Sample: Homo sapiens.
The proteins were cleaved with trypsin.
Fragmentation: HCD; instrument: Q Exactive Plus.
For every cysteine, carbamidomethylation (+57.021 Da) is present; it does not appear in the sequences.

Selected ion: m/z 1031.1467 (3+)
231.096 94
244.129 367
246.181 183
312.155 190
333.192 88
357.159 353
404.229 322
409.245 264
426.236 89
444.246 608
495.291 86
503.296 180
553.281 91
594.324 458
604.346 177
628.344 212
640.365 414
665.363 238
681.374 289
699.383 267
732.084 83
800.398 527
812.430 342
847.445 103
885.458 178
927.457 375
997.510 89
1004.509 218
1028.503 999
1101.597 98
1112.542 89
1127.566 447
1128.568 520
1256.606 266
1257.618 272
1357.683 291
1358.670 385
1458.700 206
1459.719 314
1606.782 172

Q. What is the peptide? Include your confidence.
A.
- KDSLPVCPVDASGCFTTEVTDFAGQYVK, probability 99%

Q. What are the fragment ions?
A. {"231.096": "int TE", "244.129": "b2", "246.181": "y2", "312.155": "int PVD", "357.159": "int PVC", "409.245": "y3", "426.236": "b4-H2O", "444.246": "b4", "553.281": "int PVCPV", "594.324": "y5", "640.365": "b6", "665.363": "y6", "800.398": "b7", "812.430": "y7", "927.457": "y8", "1028.503": "y9", "1127.566": "y10", "1128.568": "y10 M+1", "1256.606": "y11", "1257.618": "y11 M+1", "1458.700": "y13"}